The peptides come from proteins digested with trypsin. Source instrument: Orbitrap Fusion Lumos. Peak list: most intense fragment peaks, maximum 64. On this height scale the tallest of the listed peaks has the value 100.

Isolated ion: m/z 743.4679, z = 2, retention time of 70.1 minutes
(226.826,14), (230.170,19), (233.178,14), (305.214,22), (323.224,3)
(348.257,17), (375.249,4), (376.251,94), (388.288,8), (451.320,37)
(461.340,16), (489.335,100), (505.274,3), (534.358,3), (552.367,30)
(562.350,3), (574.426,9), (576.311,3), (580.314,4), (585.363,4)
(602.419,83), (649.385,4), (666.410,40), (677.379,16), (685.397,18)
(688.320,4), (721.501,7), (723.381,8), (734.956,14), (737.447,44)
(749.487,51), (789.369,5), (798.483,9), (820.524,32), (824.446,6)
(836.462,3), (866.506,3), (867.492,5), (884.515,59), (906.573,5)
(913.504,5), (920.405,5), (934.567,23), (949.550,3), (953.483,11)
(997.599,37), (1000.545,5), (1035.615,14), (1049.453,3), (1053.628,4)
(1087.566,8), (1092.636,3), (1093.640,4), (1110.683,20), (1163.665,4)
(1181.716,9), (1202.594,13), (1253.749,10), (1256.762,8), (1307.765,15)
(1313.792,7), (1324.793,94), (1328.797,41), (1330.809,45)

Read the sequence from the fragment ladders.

Neutral mass 1484.921 Da (precursor m/z 743.4679, 2+).

Reading from the C-terminal end, the y series starts at water plus a proton (19.018):
y1 451.320: +432.302 = K(+304.21)
y2 552.367: +101.047 = T
y3 666.410: +114.043 = N
y4 737.447: +71.037 = A
y5 884.515: +147.068 = F
y6 997.599: +113.084 = L/I
y7 1110.683: +113.084 = L/I
Subtracting the last y ion from MH+: 375.25 = A with the terminal +304.21

b-ion series, N-terminus onward, starting at 1.007 (a proton):
b1 376.251: +375.244 = A with the terminal +304.21
b2 489.335: +113.084 = L/I
b3 602.419: +113.084 = L/I
b4 749.487: +147.068 = F
b5 820.524: +71.037 = A
b6 934.567: +114.043 = N
b7 1035.615: +101.048 = T
Beyond the last b ion, up to the whole peptide (MH+, less water): 432.30 = K(+304.21)

The peptide comes out as (tmtpro)-AIIFANTK(tmtpro), calculated mass 1484.921 Da. The mass differences alone cannot distinguish L from I.

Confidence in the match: firm, 99%
Interpreted peaks: 451.320 is y1 +K(tmtpro), 552.367 is y2 +T, 666.410 is y3 +N, 737.447 is y4 +A, 884.515 is y5 +F, 997.599 is y6 +I, 1110.683 is y7 +I, 376.251 is b1 +(tmtpro)-A, 489.335 is b2 +I, 602.419 is b3 +I, 749.487 is b4 +F, 820.524 is b5 +A, 934.567 is b6 +N, 1035.615 is b7 +T, 534.358 is y2-H2O, 649.385 is y3-NH3, 866.506 is y5-H2O, 867.492 is y5-NH3, 348.257 is a1, 461.340 is a2, 574.426 is a3, 906.573 is a6, 734.956 is p-NH3^2, 305.214 is cleaved tag